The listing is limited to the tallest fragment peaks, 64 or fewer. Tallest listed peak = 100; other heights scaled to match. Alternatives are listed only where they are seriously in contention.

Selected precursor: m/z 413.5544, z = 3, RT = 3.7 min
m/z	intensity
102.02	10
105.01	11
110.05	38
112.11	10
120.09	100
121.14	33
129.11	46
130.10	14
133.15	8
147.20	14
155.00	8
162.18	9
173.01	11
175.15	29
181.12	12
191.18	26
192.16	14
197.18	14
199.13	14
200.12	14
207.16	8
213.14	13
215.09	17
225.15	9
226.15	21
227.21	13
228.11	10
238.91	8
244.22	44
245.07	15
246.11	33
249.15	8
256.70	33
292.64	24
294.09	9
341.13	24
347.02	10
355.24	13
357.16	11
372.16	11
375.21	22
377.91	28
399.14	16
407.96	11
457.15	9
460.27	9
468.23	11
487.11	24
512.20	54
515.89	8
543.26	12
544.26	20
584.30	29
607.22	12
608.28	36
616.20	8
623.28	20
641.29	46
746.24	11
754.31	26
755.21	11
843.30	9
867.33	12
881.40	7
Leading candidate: KENLLEHEAR
Posterior probability: 99%
Modifications: none
Chemical formula: C52H87N17O18
Theoretical neutral mass: 1237.6415 Da
Error: -0.1 ppm
Bonds covered: 7 of 9
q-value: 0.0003
Order not shown by the fragments: K1-N3
Labelled peaks: immonium H at 110.05; y(1) at 175.15; y(2) at 246.11; y(4)++ at 256.70; y(3)-H2O at 357.16; b(3) at 372.16; y(3) at 375.21; y(6)++ at 377.91; b(4)-NH3 at 468.23; y(4) at 512.20; y(5) at 641.29; y(6) at 754.31; y(6) isotope at 755.21

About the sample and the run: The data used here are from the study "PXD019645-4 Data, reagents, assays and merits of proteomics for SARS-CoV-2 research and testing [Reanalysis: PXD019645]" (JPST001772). The proteins were cleaved with trypsin. Data acquired on Orbitrap Fusion Lumos. Fragment m/z values are accurate only to about 0.5.